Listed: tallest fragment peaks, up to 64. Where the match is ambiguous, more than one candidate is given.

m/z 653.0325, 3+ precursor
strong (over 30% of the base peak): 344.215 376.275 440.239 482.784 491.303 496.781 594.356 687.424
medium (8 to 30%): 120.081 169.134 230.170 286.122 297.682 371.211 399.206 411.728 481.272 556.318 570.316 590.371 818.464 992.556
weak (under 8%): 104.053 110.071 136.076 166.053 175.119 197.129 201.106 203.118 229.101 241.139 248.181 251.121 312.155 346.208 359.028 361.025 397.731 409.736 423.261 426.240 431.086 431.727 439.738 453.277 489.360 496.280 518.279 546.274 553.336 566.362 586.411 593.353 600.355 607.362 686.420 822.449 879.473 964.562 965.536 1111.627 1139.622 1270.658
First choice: (tmt)-NHLPMGLFMPVDK(tmt)
Probability: 99%
Modified residues: a TMT 6/10/11-plex tag on the N-terminus and a TMT 6/10/11-plex tag on K13; Cleavages seen: 12 of 12; From protein: DUF47 family protein (DQK91_16095, A0A6P1ZH52); Organism: Oceanidesulfovibrio marinus; Measured neutral mass: 1956.076 Da
Annotated peaks: 687.42 (y4), 440.24 (b6^2+), 594.36 (b3), 496.78 (b7^2+), 376.28 (y1), 344.22 (b1), 491.30 (y2), 481.27 (b2), 120.08 (immonium F), 169.13 (int. PV-CO), 286.12 (int. PMG), 590.37 (y3), 818.46 (y5), 230.17 (intact tag), 297.68 (b3^2+), 570.32 (b8^2+), 411.73 (b5^2+), 992.56 (b7), 399.21 (int. LPMG), 197.13 (int. PV), 346.21 (b4^2+), 879.47 (b6), 965.54 (y6), 1139.62 (b8), 566.36 (a3), 409.74 (y5^2+), 229.10 (int. PM), 104.05 (immonium M), 201.11 (int. PM-CO), 546.27 (int. PMGLF), 453.28 (a2), 1270.66 (b9), 964.56 (a7), 110.07 (immonium H), 241.14 (b2^2+), 312.16 (int. PVD), 822.45 (b5), 1111.63 (a8), 431.73 (b6-NH3^2+)

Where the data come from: This sample is of Oceanidesulfovibrio marinus origin. The sample: run type: fraction series; strain: CS1; material: cells. Cleaved with trypsin. Acquisition details: instrument Q Exactive Plus, fragmentation HCD.